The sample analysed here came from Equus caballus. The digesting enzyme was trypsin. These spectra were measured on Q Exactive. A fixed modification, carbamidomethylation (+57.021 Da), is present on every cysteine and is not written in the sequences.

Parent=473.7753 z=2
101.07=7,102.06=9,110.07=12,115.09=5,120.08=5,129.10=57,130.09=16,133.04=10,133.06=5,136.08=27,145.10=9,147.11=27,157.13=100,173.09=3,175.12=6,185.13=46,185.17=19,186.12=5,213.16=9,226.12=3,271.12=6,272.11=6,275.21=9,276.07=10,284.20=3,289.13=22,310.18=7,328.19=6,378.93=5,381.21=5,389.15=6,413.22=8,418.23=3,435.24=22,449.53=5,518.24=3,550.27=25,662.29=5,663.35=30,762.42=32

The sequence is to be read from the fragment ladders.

The precursor ion at m/z 473.7753 carries charge 2+, so its neutral mass is 945.536 Da.

y ions read from the C-terminal end; the starting point is water plus a proton (19.018):
y1 147.11: +128.09 = K
y2 275.21: +128.10 = K
y3 435.24: +160.03 = C(+57.02)
y4 550.27: +115.03 = D
y5 663.35: +113.08 = L/I
y6 762.42: +99.07 = V
What remains between the final y ion and the whole peptide (MH+)? 184.12 = a gap consistent with A + L/I

Here is the b series, read from the N-terminus and starting from a proton (1.007):
b2 185.13: +184.12 = a gap consistent with A + L/I
b3 284.20: +99.07 = V

Result: <184.12>VLDCKK, incomplete where a mass is shown. Read L as L or I.

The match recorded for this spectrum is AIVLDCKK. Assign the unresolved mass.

AI weighs 184.121, for the gap of 184.12.
The peptide's calculated mass is 945.532 Da.

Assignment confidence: very high
Identified fragments:
y1	147.11
y2	275.21
y3	435.24
y4	550.27
y5	663.35
y6	762.42
b2	185.13
b3	284.20
y1-H2O	129.10
y1-NH3	130.09
a2	157.13
IV-CO internal	185.17
IV internal	213.16
DC internal	276.07
CK internal	289.13
VLD internal	328.19
LDC internal	389.15
immonium C(cam)	133.04